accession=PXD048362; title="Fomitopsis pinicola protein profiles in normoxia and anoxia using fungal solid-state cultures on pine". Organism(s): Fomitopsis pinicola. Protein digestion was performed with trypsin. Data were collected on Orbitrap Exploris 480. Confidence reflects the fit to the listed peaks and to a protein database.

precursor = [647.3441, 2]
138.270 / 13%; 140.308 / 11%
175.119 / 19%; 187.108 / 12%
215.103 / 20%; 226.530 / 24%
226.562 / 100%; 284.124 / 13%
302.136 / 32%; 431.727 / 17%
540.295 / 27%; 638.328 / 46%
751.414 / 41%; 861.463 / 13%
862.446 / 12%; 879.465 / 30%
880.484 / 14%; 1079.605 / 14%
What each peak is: y1 (175.119), a2 (187.108), b2 (215.103), b3-H2O (284.124), b3 (302.136), y7-NH3^2 (431.727), y9^2 (540.295), y5 (638.328), y6 (751.414), y7-H2O (861.463), y7-NH3 (862.446), y7 (879.465), y9 (1079.605)
Top hit: VDSLQLGDKYR, near certain, 99%
Monoisotopic mass: 1292.6725 Da | Share of listed intensity explained: 65% | Neutral mass: 1292.674 Da | Specificity: one end was not made by the enzyme